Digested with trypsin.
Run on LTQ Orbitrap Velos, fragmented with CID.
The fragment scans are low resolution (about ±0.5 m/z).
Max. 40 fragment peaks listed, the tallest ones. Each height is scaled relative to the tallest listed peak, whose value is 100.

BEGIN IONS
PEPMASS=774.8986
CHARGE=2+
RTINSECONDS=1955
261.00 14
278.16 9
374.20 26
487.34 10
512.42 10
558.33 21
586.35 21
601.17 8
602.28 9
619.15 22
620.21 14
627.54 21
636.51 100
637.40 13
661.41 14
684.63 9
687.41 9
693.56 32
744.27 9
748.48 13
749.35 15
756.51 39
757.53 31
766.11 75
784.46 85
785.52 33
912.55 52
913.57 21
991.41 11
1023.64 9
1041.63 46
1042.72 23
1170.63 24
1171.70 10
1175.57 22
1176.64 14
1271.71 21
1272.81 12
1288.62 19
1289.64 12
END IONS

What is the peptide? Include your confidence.
YNTEEKPEAILGGK [secure, 99%]

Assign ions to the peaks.
261.00 = b2-17 or y3; 278.16 = b2; 374.20 = y4; 487.34 = y5; 512.42 = y10-18(2+); 558.33 = y6; 619.15 = b5-18; 627.54 = y12-18(2+); 636.51 = y12(2+); 687.41 = y7; 693.56 = y13(2+); 766.11 = parent-18(2+); 784.46 = y8; 785.52 = y8+i; 912.55 = y9; 913.57 = y9+i; 991.41 = b8; 1023.64 = y10-18; 1041.63 = y10; 1042.72 = y10+i; 1170.63 = y11; 1171.70 = y11+i; 1175.57 = b10; 1176.64 = b10+i; 1271.71 = y12; 1272.81 = y12+i; 1288.62 = b11; 1289.64 = b11+i